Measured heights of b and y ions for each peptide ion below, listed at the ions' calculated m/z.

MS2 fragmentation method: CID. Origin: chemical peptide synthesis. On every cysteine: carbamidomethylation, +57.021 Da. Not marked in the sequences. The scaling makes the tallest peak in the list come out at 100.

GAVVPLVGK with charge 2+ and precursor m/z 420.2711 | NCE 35
129.07 = 3 "b2"
204.13 = 4 "y2"
228.13 = 34 "b3"
257.17 = 3 "y5^2"
303.20 = 2 "y3"
306.71 = 1 "y6^2"
327.20 = 42 "b4"
356.24 = 67 "y7^2"
391.76 = 2 "y8^2"
513.34 = 100 "y5"
537.34 = 1 "b6"
612.41 = 67 "y6"
636.41 = 5 "b7"
711.48 = 29 "y7"

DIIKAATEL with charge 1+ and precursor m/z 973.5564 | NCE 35
342.20 = 8 "b3"
470.30 = 7 "b4"
504.27 = 2 "y5"
541.33 = 27 "b5"
612.37 = 42 "b6"
632.36 = 28 "y6"
713.42 = 28 "b7"
745.45 = 16 "y7"
842.46 = 100 "b8"
858.53 = 11 "y8"

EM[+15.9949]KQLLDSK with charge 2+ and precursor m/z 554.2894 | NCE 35
234.14 = 100 "y2"
349.17 = 22 "y3"
416.25 = 11 "y7^2"
462.26 = 22 "y4"
489.77 = 67 "y8^2"
533.24 = 22 "b4"
575.34 = 22 "y5"
703.40 = 22 "y6"
831.49 = 11 "y7"
874.43 = 56 "b7"
961.47 = 11 "b8"

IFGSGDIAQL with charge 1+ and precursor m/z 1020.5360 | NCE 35
331.20 = 1 "y3"
444.28 = 5 "y4"
462.23 = 2 "b5"
559.31 = 21 "y5"
577.26 = 11 "b6"
616.33 = 5 "y6"
690.35 = 34 "b7"
703.36 = 5 "y7"
760.38 = 45 "y8"
761.38 = 52 "b8"
889.44 = 100 "b9"
907.45 = 15 "y9"

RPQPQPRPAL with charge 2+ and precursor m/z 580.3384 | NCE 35
254.16 = 15 "b2"
300.19 = 26 "y3"
382.22 = 12 "b3"
389.73 = 3 "y7^2"
430.75 = 100 "b7^2"
479.27 = 3 "b4"
502.29 = 15 "y9^2"
514.79 = 35 "b9^2"
553.35 = 15 "y5"
607.33 = 47 "b5"
704.38 = 6 "b6"
778.46 = 35 "y7"
860.48 = 6 "b7"
906.52 = 6 "y8"
1003.57 = 47 "y9"

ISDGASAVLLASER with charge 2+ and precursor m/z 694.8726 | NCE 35
201.12 = 1 "b2"
316.15 = 1 "b3"
373.17 = 5 "b4"
391.19 = 1 "y3"
429.76 = 9 "y8^2"
444.21 = 5 "b5"
462.23 = 90 "y4"
531.24 = 10 "b6"
537.30 = 3 "y11^2"
594.81 = 28 "y12^2"
602.28 = 10 "b7"
638.33 = 100 "y13^2"
814.43 = 10 "b9"
858.50 = 63 "y8"
927.51 = 29 "b10"
1016.57 = 18 "y10"
1073.59 = 10 "y11"
1188.62 = 46 "y12"
1275.65 = 8 "y13"

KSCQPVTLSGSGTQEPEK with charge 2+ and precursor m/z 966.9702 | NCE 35
373.21 = 25 "y3"
376.16 = 5 "b3"
502.25 = 6 "y4"
504.22 = 7 "b4"
510.24 = 1 "y10^2"
573.28 = 5 "b11^2"
601.28 = 3 "b5"
601.80 = 2 "b12^2"
630.31 = 6 "y5"
652.32 = 1 "b13^2"
700.34 = 16 "b6"
715.36 = 2 "y14^2"
716.35 = 2 "b14^2"
731.36 = 5 "y6"
779.39 = 2 "y15^2"
780.87 = 3 "b15^2"
788.38 = 12 "y7"
801.39 = 12 "b7"
829.40 = 3 "b16^2"
859.41 = 9 "y16^2"
875.41 = 12 "y8"
893.92 = 4 "b17^2"
902.92 = 23 "y17^2"
914.48 = 27 "b8"
932.43 = 38 "y9"
1001.51 = 15 "b9"
1019.46 = 59 "y10"
1058.53 = 6 "b10"
1132.55 = 38 "y11"
1145.56 = 5 "b11"
1202.58 = 2 "b12"
1233.60 = 56 "y12"
1303.63 = 6 "b13"
1332.66 = 4 "y13"
1429.72 = 100 "y14"
1431.69 = 16 "b14"
1557.78 = 4 "y15"
1560.73 = 49 "b15"
1717.81 = 3 "y16"
1786.83 = 4 "b17"
1804.84 = 8 "y17"

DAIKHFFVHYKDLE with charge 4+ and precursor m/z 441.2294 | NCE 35
148.06 = 15 "y1"
187.07 = 12 "b2"
261.14 = 3 "y2"
283.16 = 9 "b5^2"
300.16 = 3 "b3"
334.17 = 15 "y5^2"
350.85 = 9 "y8^3"
356.69 = 18 "b6^2"
365.86 = 29 "b9^3"
376.17 = 3 "y3"
399.87 = 38 "y9^3"
402.70 = 9 "y6^2"
420.22 = 4 "b10^3"
428.25 = 3 "b4"
430.23 = 60 "b7^2"
445.56 = 3 "y10^3"
452.23 = 7 "y7^2"
462.92 = 4 "b11^3"
479.76 = 7 "b8^2"
488.25 = 12 "y11^3"
501.26 = 26 "b12^3"
504.27 = 12 "y4"
525.77 = 60 "y8^2"
538.95 = 100 "b13^3"
548.29 = 34 "b9^2"
549.63 = 44 "y13^3"
565.31 = 4 "b5"
599.30 = 40 "y9^2"
629.82 = 6 "b10^2"
667.33 = 49 "y5"
693.87 = 13 "b11^2"
731.88 = 3 "y11^2"
751.38 = 9 "b12^2"
804.39 = 3 "y6"
903.46 = 3 "y7"

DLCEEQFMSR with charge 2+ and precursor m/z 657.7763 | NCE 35
229.12 = 4 "b2"
262.15 = 15 "y2"
389.15 = 11 "b3"
393.19 = 17 "y3"
399.18 = 2 "y6^2"
518.19 = 6 "b4"
540.26 = 24 "y4"
543.72 = 100 "y8^2"
600.26 = 5 "y9^2"
647.23 = 10 "b5"
668.32 = 17 "y5"
775.29 = 10 "b6"
797.36 = 20 "y6"
922.36 = 13 "b7"
926.40 = 30 "y7"
1053.40 = 14 "b8"
1086.43 = 14 "y8"
1140.43 = 7 "b9"

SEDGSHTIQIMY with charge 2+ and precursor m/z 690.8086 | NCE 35
217.08 = 3 "b2"
313.12 = 28 "y2"
332.11 = 2 "b3"
426.21 = 6 "y3"
478.21 = 9 "b9^2"
534.75 = 76 "b10^2"
554.26 = 23 "y4"
582.77 = 11 "y10^2"
600.27 = 100 "b11^2"
613.22 = 2 "b6"
667.35 = 3 "y5"
714.27 = 1 "b7"
827.35 = 11 "b8"
955.41 = 26 "b9"
1049.51 = 1 "y9"
1068.50 = 71 "b10"
1164.54 = 1 "y10"
1199.54 = 10 "b11"

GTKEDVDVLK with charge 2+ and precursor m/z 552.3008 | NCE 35
260.20 = 12 "y2"
287.17 = 4 "b3"
359.27 = 38 "y3"
373.17 = 3 "b7^2"
416.21 = 13 "b4"
473.27 = 100 "y8^2"
474.29 = 12 "y4"
523.79 = 14 "y9^2"
531.24 = 21 "b5"
573.36 = 26 "y5"
630.31 = 8 "b6"
688.39 = 41 "y6"
745.34 = 30 "b7"
817.43 = 81 "y7"
844.40 = 15 "b8"
945.53 = 12 "y8"
957.49 = 23 "b9"

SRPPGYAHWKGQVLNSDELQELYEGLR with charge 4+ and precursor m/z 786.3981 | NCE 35
244.14 = 2 "b2"
288.20 = 3 "y2"
345.22 = 20 "y3"
433.72 = 3 "b8^2"
440.23 = 1 "y7^2"
455.90 = 4 "b12^3"
474.27 = 29 "y4"
488.92 = 1 "b13^3"
495.27 = 7 "b5"
504.26 = 6 "y8^2"
526.76 = 4 "b9^2"
560.80 = 7 "y9^2"
590.80 = 2 "b10^2"
593.64 = 3 "b16^3"
619.31 = 4 "b11^2"
625.32 = 3 "y10^2"
631.98 = 26 "b17^3"
637.33 = 76 "y5"
658.33 = 2 "b6"
675.00 = 48 "b18^3"
683.34 = 5 "b12^2"
697.70 = 3 "y18^3"
712.69 = 56 "b19^3"
726.35 = 3 "y12^2"
729.37 = 2 "b7"
732.88 = 5 "b13^2"
750.41 = 50 "y6"
755.38 = 100 "b20^3"
759.72 = 1 "y19^3"
789.42 = 2 "b14^2"
798.39 = 43 "b21^3"
805.41 = 2 "y20^3"
829.09 = 2 "y21^3"
836.09 = 90 "b22^3"
839.92 = 2 "y14^2"
846.44 = 12 "b15^2"
866.43 = 3 "b8"
879.46 = 52 "y7"
889.96 = 4 "b16^2"
890.44 = 67 "b23^3"
902.45 = 2 "y23^3"
933.46 = 93 "b24^3"
934.80 = 19 "y24^3"
947.47 = 9 "b17^2"
952.46 = 28 "b25^3"
953.48 = 15 "y16^2"
967.15 = 6 "y25^3"
981.99 = 3 "y17^2"
990.16 = 75 "b26^3"
1007.52 = 38 "y8"
1011.99 = 29 "b18^2"
1046.04 = 2 "y18^2"
1052.51 = 1 "b9"
1068.53 = 36 "b19^2"
1120.60 = 7 "y9"
1132.56 = 16 "b20^2"
1197.09 = 9 "b21^2"
1249.64 = 3 "y10"
1364.67 = 2 "y11"

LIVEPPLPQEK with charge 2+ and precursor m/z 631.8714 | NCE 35
227.18 = 10 "b2"
326.24 = 10 "b3"
356.21 = 3 "y6^2"
404.73 = 32 "y7^2"
455.29 = 36 "b4"
501.27 = 16 "y4"
518.79 = 12 "y9^2"
552.34 = 2 "b5"
575.33 = 2 "y10^2"
711.40 = 4 "y6"
762.48 = 15 "b7"
808.46 = 100 "y7"
937.50 = 18 "y8"
1036.57 = 27 "y9"
1116.63 = 2 "b10"